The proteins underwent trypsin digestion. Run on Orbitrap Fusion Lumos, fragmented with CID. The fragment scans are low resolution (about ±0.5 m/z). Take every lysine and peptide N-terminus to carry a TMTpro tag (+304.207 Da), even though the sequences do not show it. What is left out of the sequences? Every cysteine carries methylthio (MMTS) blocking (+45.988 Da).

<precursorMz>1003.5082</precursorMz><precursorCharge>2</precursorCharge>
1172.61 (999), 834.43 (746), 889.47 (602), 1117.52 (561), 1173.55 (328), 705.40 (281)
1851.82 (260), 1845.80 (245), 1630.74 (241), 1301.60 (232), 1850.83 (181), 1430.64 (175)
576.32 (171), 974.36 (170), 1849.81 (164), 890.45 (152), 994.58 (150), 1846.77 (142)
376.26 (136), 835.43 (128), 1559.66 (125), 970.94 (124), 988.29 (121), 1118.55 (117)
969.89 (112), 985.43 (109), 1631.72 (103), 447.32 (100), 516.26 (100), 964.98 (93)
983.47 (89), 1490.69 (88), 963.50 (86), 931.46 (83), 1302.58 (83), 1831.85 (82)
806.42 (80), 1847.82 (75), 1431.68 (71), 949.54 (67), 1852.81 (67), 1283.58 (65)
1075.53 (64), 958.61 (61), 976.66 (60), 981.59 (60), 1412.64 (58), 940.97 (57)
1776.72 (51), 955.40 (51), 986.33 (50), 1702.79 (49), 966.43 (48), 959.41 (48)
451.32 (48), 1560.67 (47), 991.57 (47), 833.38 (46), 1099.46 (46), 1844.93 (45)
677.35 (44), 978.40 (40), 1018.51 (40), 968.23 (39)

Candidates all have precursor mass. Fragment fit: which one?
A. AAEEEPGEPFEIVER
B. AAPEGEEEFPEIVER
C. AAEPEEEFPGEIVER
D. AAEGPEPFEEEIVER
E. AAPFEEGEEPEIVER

Option A. The b and y ions that match come to 20 for A, 12 for B, 12 for C, 10 for D and 9 for E.

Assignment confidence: 0.99
Interpreted peaks: y10 1172.61 | b5 834.43 | y7 889.47 | b8 1117.52 | y10+i 1173.55 | b4 705.40 | y14 1630.74 | y11 1301.60 | y12 1430.64 | b3 576.32 | y7+i 890.45 | precursor-H2O²⁺ 994.58 | b1 376.26 | b5+i 835.43 | y13 1559.66 | b8+i 1118.55 | y14+i 1631.72 | b2 447.32 | y4 516.26 | b11 1490.69 | b6 931.46 | y11+i 1302.58 | b14 1831.85 | a5 806.42 | y12+i 1431.68 | y11-H2O 1283.58 | y9 1075.53 | y12-H2O 1412.64 | b13 1702.79 | y13+i 1560.67 | b8-H2O 1099.46 | a4 677.35 | y8 1018.51